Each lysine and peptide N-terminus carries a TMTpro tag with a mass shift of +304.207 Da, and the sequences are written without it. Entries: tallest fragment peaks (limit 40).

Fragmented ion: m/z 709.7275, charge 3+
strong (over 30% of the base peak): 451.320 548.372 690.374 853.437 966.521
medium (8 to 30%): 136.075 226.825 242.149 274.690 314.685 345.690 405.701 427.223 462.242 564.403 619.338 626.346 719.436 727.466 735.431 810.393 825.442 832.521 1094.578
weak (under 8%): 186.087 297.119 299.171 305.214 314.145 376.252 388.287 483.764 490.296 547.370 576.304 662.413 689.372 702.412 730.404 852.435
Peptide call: no reliable match
Precursor neutral mass: 2126.161 Da

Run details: Digested with trypsin. Data were collected on Orbitrap Fusion Lumos.